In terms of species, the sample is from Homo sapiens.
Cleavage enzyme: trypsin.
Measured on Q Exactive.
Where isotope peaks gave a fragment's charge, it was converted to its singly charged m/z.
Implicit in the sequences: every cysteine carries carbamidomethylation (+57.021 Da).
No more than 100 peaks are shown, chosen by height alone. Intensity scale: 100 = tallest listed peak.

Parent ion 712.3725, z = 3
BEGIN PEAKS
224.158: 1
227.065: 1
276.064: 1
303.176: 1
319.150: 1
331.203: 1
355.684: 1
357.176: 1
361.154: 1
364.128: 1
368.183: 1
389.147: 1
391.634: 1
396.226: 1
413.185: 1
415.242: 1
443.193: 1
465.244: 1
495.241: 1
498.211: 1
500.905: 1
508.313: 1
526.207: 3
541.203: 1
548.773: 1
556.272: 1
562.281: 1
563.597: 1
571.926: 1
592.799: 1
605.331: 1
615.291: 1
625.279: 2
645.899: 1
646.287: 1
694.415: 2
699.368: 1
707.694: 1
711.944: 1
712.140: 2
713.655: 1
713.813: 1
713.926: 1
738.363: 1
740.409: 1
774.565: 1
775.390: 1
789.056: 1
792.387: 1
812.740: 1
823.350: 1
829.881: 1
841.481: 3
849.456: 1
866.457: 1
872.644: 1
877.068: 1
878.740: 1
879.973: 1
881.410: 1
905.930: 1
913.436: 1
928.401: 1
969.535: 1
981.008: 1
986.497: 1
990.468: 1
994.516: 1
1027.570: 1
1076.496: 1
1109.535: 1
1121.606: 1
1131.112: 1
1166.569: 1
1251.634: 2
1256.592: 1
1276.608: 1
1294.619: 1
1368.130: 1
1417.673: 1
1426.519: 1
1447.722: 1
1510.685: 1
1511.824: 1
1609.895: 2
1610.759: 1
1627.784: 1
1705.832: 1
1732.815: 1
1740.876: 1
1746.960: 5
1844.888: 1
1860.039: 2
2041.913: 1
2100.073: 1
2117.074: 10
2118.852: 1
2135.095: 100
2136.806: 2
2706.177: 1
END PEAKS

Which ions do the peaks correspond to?
precursor at 2135.10 | y15 at 1746.96 | b4 at 526.21 | y7 at 841.48 | y14 at 1609.90 | b5 at 625.28 | y6 at 694.42 | y16 at 1860.04 | y11-H2O at 1251.63 | b11 at 1294.62 | b9 at 1109.54 | b15 at 1740.88 | y4 at 508.31 | b8 at 994.52 | b11-H2O at 1276.61 | b2 at 276.06 | y12 2+ at 699.37 | b14 at 1627.78 | b10 at 1166.57 | b6 at 738.36 | a4 at 498.21 | b14-NH3 at 1610.76 | a3 at 361.15 | y8 at 969.54 | b3 at 389.15 | b7 at 866.46 | b17-NH3 2+ at 986.50

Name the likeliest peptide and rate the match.
CDIHVLKQDGQFSVLFTK, very strong

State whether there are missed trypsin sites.
1: after K7.

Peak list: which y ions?
y4, y6, y7, y8, y12, y14, y15 and y16.

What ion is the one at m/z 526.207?
The peak at m/z 526.207 belongs to b4, i.e. the first 4 residues (CDIH), charge 1+.